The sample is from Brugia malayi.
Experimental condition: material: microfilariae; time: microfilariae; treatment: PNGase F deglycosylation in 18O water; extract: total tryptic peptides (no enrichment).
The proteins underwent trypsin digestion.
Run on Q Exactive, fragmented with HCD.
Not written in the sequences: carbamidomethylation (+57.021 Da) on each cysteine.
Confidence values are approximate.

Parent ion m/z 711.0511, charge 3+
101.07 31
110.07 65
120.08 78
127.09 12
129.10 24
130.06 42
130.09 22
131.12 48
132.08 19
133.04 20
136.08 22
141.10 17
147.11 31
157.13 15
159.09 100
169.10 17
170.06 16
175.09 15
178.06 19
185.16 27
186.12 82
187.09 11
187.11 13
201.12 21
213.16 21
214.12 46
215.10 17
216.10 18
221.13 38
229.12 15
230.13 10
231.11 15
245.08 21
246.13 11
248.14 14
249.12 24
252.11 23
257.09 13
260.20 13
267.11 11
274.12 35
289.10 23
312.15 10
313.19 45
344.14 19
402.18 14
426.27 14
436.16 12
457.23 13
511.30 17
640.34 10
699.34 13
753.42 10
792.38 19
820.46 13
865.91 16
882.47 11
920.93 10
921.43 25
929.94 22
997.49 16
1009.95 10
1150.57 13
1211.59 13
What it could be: {"NVVIVEDIVDSGATMSQLLK": "high, 90%"}
Calculated mass: 2130.1242 Da
Error: +3.4 ppm
Protein match: Hypoxanthine phosphoribosyltransferase (bma-hprt-1, A0A0H5S2S1)
Species: Brugia malayi
Neutral mass: 2130.131 Da
Peak assignments:
101.07 31 = imm(Q)
110.07 65 = unassigned
120.08 78 = unassigned
127.09 12 = unassigned
129.10 24 = y1-H2O
130.06 42 = unassigned
130.09 22 = y1-NH3
131.12 48 = unassigned
132.08 19 = unassigned
133.04 20 = unassigned
136.08 22 = unassigned
141.10 17 = unassigned
147.11 31 = y1
157.13 15 = unassigned
159.09 100 = unassigned
169.10 17 = unassigned
170.06 16 = unassigned
175.09 15 = unassigned
178.06 19 = unassigned
185.16 27 = unassigned
186.12 82 = a2
187.09 11 = unassigned
187.11 13 = unassigned
201.12 21 = unassigned
213.16 21 = unassigned
214.12 46 = b2
215.10 17 = unassigned
216.10 18 = unassigned
221.13 38 = unassigned
229.12 15 = unassigned
230.13 10 = unassigned
231.11 15 = unassigned
245.08 21 = unassigned
246.13 11 = unassigned
248.14 14 = unassigned
249.12 24 = unassigned
252.11 23 = unassigned
257.09 13 = unassigned
260.20 13 = y2
267.11 11 = unassigned
274.12 35 = unassigned
289.10 23 = unassigned
312.15 10 = unassigned
313.19 45 = b3
344.14 19 = unassigned
402.18 14 = unassigned
426.27 14 = b4
436.16 12 = unassigned
457.23 13 = unassigned
511.30 17 = unassigned
640.34 10 = unassigned
699.34 13 = unassigned
753.42 10 = unassigned
792.38 19 = unassigned
820.46 13 = y7
865.91 16 = unassigned
882.47 11 = unassigned
920.93 10 = unassigned
921.43 25 = unassigned
929.94 22 = unassigned
997.49 16 = unassigned
1009.95 10 = unassigned
1150.57 13 = y11
1211.59 13 = unassigned
Apparently also in the isolation window: LCQFWWDVDELEHNLK (3+), giving b2 274.12, b3 402.18, y4 511.30, y5 640.34, y6 753.42, y8 997.49, y10 1211.59